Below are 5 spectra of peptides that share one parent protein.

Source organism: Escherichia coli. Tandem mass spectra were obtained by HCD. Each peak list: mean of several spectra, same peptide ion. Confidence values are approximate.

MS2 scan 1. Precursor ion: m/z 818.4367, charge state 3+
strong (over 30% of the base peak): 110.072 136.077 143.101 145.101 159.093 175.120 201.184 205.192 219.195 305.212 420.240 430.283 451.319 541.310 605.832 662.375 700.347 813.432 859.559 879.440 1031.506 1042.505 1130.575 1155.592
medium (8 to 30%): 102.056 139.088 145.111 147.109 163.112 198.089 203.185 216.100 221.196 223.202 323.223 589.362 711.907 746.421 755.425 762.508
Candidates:
#1 [+304.2054]-DK[+304.2054]NDEIVSMLGASYFR (99%)
Fragment ions: 102.06 immonium E, 136.08 immonium Y, 175.12 y1, 198.09 GAS-H2O internal, 216.10 GAS internal, 305.21 cleaved tag, 420.24 b1, 541.31 b4++, 605.83 b5++, 662.38 b6++, 700.35 y6, 711.91 b7++, 746.42 b8-H2O++, 755.43 b8++, 813.43 y7, 1031.51 y9, 1130.58 y10

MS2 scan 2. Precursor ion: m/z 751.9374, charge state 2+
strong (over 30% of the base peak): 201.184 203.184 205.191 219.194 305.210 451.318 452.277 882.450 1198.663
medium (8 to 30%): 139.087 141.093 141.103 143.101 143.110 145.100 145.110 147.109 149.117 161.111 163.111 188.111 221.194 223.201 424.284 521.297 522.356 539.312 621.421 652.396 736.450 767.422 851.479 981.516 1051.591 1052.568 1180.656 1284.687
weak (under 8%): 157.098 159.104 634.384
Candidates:
#1 [+304.2054]-FSIDDVAK[+304.2054] (99%)
Fragment ions: 305.21 cleaved tag, 424.28 a1, 451.32 y1, 452.28 b1, 521.30 b2-H2O, 522.36 y2, 539.31 b2, 621.42 y3, 634.38 b3-H2O, 652.40 b3, 736.45 y4, 767.42 b4, 851.48 y5, 882.45 b5, 981.52 b6, 1051.59 y7

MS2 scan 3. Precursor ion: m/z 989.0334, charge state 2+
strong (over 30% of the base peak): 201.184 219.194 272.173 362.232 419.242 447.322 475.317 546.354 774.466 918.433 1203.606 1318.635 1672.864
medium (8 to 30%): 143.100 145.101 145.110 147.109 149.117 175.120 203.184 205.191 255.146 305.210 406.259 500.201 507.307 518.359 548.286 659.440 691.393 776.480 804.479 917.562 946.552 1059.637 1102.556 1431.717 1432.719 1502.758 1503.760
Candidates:
#1 [+304.2054]-GLAIDTALPSGEEFPR (99%)
Fragment ions: 175.12 y1, 255.15 y2-NH3, 272.17 y2, 305.21 cleaved tag, 362.23 b1, 419.24 y3, 447.32 a2, 475.32 b2, 500.20 PSGEE internal, 518.36 a3, 546.35 b3, 548.29 y4, 659.44 b4, 774.47 b5, 918.43 y8, 946.55 b7, 1059.64 b8, 1102.56 y10, 1203.61 y11, 1318.64 y12, 1431.72 y13, 1432.72 y13 isotope, 1502.76 y14, 1503.76 y14 isotope

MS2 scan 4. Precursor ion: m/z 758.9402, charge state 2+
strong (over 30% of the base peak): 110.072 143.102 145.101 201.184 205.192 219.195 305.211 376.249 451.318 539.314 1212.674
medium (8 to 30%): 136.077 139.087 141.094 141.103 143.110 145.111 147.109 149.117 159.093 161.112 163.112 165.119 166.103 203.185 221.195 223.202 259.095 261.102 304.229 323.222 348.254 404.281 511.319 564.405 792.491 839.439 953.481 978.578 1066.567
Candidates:
#1 [+304.2054]-AYWNNLK[+304.2054] (99%)
Fragment ions: 136.08 immonium Y, 159.09 immonium W, 305.21 cleaved tag, 348.25 a1, 376.25 b1, 451.32 y1, 511.32 a2, 539.31 b2, 564.41 y2, 792.49 y4, 839.44 b4, 953.48 b5, 978.58 y5, 1066.57 b6

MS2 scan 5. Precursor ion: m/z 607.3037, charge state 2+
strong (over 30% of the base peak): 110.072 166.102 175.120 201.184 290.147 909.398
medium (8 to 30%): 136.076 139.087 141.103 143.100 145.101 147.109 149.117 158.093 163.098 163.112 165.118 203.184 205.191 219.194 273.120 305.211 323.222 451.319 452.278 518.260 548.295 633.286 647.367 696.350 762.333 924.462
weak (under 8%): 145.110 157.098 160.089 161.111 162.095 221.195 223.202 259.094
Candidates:
#1 [+304.2054]-FEDLDDR (99%)
Fragment ions: 158.09 y1-NH3, 175.12 y1, 273.12 y2-NH3, 290.15 y2, 305.21 cleaved tag, 452.28 b1, 518.26 y4, 633.29 y5, 696.35 b3, 762.33 y6, 924.46 b5

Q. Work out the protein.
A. Glucans biosynthesis protein G (mdoG, P33136).

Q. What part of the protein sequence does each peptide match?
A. FSIDDVAK (23-30), AYWNNLK (69-75), DKNDEIVSMLGASYFR (143-158), GLAIDTALPSGEEFPR (172-187), FEDLDDR (322-328).

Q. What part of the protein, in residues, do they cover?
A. 54 of its 511 residues (11%).